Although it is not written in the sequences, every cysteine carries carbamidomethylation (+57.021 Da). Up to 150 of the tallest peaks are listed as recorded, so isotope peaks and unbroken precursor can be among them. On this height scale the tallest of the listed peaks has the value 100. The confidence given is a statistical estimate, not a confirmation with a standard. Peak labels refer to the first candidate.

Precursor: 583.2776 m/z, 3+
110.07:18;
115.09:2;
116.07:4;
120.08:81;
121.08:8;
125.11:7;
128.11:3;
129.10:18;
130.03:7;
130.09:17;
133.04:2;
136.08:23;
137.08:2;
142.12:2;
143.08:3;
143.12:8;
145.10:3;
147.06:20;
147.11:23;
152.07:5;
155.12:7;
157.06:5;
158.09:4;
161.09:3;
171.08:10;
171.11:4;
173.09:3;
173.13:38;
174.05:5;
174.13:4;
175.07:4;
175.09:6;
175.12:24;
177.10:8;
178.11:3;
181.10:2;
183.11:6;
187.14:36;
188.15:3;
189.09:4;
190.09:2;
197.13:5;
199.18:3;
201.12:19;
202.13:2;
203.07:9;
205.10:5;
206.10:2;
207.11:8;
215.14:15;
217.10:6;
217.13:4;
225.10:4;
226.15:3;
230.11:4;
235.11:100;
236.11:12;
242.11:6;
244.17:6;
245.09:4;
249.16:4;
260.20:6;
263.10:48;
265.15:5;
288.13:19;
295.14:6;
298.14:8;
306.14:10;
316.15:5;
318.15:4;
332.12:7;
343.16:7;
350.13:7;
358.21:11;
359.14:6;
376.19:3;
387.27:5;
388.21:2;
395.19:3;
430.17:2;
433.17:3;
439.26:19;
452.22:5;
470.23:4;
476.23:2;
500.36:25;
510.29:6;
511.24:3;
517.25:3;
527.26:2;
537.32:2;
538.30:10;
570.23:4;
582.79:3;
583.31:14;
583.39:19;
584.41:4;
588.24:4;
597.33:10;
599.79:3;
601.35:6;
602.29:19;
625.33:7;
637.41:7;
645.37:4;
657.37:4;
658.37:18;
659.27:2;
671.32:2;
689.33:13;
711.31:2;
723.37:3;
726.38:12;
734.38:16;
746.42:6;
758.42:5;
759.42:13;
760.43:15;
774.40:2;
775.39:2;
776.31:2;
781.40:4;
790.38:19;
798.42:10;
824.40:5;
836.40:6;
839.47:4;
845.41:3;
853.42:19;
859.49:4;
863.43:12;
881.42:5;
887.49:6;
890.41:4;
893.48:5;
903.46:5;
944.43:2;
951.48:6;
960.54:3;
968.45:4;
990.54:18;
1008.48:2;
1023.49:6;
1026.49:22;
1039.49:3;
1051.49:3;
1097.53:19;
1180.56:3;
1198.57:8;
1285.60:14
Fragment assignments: nothing assigned
Putative peptide: no confident match

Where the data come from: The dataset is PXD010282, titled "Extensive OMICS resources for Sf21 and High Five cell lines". Species in the dataset: Spodoptera frugiperda and Trichoplusia ni. Conditions of this sample: strain: Sf21; material: cells; extract: tryptic peptides, high pH reversed-phase prefractionated; method: MaxQuant Andromeda peak list, HCD FTMS. Digested with trypsin. Multiply charged fragments may be listed at their singly charged m/z, since the data were charge-deconvoluted.